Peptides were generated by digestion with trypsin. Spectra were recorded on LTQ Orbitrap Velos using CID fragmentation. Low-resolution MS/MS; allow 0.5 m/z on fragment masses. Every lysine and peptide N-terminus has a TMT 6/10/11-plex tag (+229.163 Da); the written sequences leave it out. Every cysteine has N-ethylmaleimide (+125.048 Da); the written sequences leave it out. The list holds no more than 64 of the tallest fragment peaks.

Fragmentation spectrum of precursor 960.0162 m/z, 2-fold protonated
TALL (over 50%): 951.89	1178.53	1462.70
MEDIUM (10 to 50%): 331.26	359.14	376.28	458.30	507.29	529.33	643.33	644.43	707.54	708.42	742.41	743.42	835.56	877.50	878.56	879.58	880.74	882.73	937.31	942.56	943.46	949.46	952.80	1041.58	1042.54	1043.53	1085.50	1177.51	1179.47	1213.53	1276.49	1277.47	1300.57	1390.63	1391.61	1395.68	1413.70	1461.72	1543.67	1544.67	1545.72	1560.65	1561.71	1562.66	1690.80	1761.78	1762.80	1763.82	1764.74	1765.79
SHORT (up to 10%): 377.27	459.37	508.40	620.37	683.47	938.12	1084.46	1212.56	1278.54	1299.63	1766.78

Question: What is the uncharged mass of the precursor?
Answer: From (m/z − 1.00728) × 2 we get 1918.018 Da.

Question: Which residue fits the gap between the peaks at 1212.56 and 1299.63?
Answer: Between the peaks lies a gap of 87.07, matching serine (S), for which the residue mass is 87.03.

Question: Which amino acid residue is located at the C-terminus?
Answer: Lysine [K].

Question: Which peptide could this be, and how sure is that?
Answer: EVANVCNQSLMK
How sure: 99%

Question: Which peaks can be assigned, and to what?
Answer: 376.28 y1+; 507.29 y2+; 620.37 y3+; 707.54 y4+; 835.56 y5+; 949.46 y6+; 1177.51 y7+; 1390.63 y9+; 1461.72 y10+; 1560.65 y11+; 359.14 b1+; 458.30 b2+; 529.33 b3+; 643.33 b4+; 742.41 b5+; 1084.46 b7+; 1212.56 b8+; 1299.63 b9+; 1543.67 b11+; 1395.68 b10-NH3+; 331.26 a1+; 951.89 precursor-NH3++; 459.37 b2+ 13C; 644.43 b4+ 13C; 743.42 b5+ 13C

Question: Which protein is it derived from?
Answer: Protein VAC14 homolog (Vac14, Q80WQ2), residues 319 to 330.